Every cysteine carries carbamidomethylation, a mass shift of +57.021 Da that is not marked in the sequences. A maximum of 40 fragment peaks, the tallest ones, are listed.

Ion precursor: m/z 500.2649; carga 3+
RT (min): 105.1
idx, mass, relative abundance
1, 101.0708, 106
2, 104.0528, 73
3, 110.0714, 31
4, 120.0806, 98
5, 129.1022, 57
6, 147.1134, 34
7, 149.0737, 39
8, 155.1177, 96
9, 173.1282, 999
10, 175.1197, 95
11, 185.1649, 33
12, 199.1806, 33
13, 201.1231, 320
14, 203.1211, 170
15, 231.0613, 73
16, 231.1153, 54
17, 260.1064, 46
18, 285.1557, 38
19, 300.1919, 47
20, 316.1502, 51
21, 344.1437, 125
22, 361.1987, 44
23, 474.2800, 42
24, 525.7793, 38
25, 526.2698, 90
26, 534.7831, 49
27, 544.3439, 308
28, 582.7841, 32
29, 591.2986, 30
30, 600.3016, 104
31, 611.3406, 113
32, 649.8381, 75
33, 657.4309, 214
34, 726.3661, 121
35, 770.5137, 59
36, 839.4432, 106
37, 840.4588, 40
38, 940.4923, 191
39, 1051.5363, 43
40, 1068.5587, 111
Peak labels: 175.1197: y1+, 361.1987: y2+, 474.2800: y3+, 611.3406: y4+, 726.3661: y5+, 839.4432: y6+, 940.4923: y7+, 1068.5587: y8+, 534.7831: y8++, 600.3016: y9++, 649.8381: y10++, 201.1231: b2+, 300.1919: b3+, 1051.5363: y8-NH3+, 525.7793: y8-H2O++, 526.2698: y8-NH3++, 591.2986: y9-H2O++, 173.1282: a2+, 203.1211: int(VM-CO), 231.1153: int(VM), 260.1064: int(MQ), 101.0708: immonium Q, 104.0528: immonium M, 110.0714: immonium H
Interpretation: SIVMQTLDHLWR, 0.99
Modified residues: none; Molecular formula: C67H107N19O18S; Theoretical neutral mass: 1497.7762 Da; Precursor error: -2.2 ppm; Observed mass: 1497.773 Da
Likely also present: DDLLGINLK [z=2] - 147.1134: y1+, 231.0613: b2+, 344.1437: b3+, 544.3439: y5+, 657.4309: y6+, 770.5137: y7+

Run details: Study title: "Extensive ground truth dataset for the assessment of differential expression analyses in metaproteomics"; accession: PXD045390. Protease used: trypsin. How were the spectra acquired? On Orbitrap Exploris 480, using HCD.